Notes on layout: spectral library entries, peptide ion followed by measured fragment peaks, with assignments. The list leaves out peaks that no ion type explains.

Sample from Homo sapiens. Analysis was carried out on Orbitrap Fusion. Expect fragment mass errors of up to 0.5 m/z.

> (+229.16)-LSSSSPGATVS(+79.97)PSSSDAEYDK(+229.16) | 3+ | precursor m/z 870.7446
(491.24,0.165) "y2", (604.23,0.136) "b4", (615.88,0.154) "y9++", (641.75,0.184) "b12-H3PO4++", (654.19,0.720) "y3", (655.24,0.148) "y3 isotope"
(664.39,0.496) "y10++", (691.29,1.000) "b5", (734.11,0.179) "b13++", (747.90,0.453) "y11++", (848.01,0.534) "y13++", (916.31,0.570) "b8"
(917.12,0.131) "b8 isotope", (930.15,0.207) "b18-H3PO4++", (951.46,0.135) "y6-H2O or y16-H2O++", (960.51,0.360) "y16++", (969.49,0.288) "y6", (978.80,0.374) "b18++"
(1003.90,0.449) "y17++", (1017.53,0.253) "b9", (1116.43,0.501) "b10", (1117.58,0.156) "b10 isotope", (1143.43,0.129) "y8", (1185.54,0.333) "b11-H3PO4"
(1494.54,0.237) "y11"
Confidence: 0.90

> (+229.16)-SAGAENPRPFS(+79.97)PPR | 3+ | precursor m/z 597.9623
(175.11,0.041) "y1", (369.16,0.094) "y3", (506.97,0.044) "b8++", (516.30,0.024) "b4", (565.60,1.000) "precursor-H3PO4+++", (645.28,0.035) "b5"
(646.22,0.016) "b5 isotope", (663.66,0.245) "b11-H3PO4++", (682.24,0.037) "y6-H3PO4", (760.36,0.026) "b13-H3PO4++"
Confidence: 0.99